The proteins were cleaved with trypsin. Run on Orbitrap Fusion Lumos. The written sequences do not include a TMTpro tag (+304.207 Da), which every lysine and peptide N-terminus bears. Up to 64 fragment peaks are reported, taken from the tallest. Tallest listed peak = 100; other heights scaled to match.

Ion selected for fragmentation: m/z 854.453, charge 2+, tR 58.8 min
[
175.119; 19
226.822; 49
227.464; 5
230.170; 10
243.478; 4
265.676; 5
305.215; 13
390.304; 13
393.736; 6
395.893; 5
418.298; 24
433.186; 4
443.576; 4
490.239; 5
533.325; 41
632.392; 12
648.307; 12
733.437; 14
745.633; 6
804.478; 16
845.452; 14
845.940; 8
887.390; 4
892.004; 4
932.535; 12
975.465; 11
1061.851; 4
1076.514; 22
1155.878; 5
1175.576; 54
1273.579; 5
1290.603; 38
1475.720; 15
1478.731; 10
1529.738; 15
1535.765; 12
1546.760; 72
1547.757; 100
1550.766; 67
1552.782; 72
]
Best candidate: IDVTAQQGTWER
Probability: 0.99
Alternatives: -
PTMs: only the fixed ones
Elemental formula: C68[13C]7H119N19[15N]2O24
Matched intensity: 42%
Cleavages seen: 9 of 11
Order not fixed by the main ion series: G8-T9, W10-E11
Labelled peaks:
ion	m/z
y10	1175.576
b2	533.325
y11	1290.603
b1	418.298
y9	1076.514
y1	175.119
b5	804.478
b4	733.437
parent-H2O^2	845.452
a1	390.304
tag ion	305.215
y5	648.307
b3	632.392
b6	932.535
y8	975.465
parent-NH3^2	845.940
y3	490.239
y11-NH3	1273.579
y7-NH3	887.390